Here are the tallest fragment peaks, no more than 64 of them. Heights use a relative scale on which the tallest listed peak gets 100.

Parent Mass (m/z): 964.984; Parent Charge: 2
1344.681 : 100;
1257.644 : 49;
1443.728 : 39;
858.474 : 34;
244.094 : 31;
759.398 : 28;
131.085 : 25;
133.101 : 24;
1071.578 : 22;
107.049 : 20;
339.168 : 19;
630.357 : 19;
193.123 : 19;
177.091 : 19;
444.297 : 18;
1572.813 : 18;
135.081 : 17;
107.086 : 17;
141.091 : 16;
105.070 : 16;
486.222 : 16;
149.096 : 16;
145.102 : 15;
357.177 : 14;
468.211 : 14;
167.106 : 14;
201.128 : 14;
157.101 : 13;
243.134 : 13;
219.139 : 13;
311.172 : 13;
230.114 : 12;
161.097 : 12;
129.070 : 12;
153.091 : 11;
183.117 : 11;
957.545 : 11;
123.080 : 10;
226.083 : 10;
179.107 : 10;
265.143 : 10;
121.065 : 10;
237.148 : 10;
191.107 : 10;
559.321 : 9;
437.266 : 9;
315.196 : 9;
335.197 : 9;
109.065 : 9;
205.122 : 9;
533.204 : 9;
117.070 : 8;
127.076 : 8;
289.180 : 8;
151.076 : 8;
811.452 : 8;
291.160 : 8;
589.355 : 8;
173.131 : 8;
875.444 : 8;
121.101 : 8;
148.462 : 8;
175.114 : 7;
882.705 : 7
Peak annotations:
  444.297 y(3)+ +LK[Formyl]R
  559.321 y(4)+ +D
  630.357 y(5)+ +A
  759.398 y(6)+ +E
  858.474 y(7)+ +V
  957.545 y(8)+ +V
  1071.578 y(9)+ +N
  1257.644 y(11)+ +GE
  1344.681 y(12)+ +S
  1443.728 y(13)+ +V
  1572.813 y(14)+ +E
  244.094 b(2)+ +EN
  357.177 b(3)+ +L
  486.222 b(4)+ +E
  226.083 b(2)-H2O+
  339.168 b(3)-H2O+
  468.211 b(4)-H2O+
  243.134 int(LE)
Candidate: ENLEVSGENVVEADLK[Formyl]R
Chance of being right: 90%
Share of listed intensity explained: 46%; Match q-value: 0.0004; From protein: Cytochrome b-c1 complex subunit 2, mitochondrial (QCR2, P07257); Position in protein: 183-199; Protein's organism: Saccharomyces cerevisiae; Residues whose order the peaks leave open: E1-N2, G7-E8, L15-R17

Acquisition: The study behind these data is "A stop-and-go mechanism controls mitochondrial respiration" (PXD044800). The sample is from Saccharomyces cerevisiae. Cleavage enzyme: trypsin. The mass spectrometer used for acquisition was Orbitrap Exploris 480.